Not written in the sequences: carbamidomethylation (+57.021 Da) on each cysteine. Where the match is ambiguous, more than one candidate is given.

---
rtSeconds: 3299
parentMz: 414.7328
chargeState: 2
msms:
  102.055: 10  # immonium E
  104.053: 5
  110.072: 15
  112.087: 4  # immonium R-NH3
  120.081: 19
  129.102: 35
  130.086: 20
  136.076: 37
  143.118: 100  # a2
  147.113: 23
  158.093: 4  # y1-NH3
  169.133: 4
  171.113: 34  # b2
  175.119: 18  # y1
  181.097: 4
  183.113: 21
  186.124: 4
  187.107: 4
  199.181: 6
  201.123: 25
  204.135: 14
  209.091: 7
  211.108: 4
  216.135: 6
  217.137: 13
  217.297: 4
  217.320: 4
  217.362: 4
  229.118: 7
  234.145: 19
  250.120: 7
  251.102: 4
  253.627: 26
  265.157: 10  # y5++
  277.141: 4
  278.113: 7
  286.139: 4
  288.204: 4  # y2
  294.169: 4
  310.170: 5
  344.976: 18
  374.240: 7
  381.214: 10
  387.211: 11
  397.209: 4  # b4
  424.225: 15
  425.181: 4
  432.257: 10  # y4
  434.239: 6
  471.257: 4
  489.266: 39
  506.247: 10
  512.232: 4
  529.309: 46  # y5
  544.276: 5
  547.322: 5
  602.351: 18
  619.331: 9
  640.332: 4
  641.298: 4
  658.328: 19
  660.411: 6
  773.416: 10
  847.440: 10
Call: GIEPGSLR (0.95)
Elemental formula: C35H61N11O12
Matched intensity: 30%
Bonds covered: 5 of 7
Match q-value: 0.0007
From protein: Ras GTPase-activating protein 1 (RASA1, P20936)
Precursor neutral mass: 827.451 Da
Stretches of unproven order: G1-I2, G5-S6

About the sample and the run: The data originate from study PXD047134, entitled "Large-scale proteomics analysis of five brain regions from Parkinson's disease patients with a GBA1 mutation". Species of origin: Homo sapiens. Sample details: material: brain tissue; clinical group: control. Cleavage enzyme: trypsin. Instrument and fragmentation method: Q Exactive HF, HCD.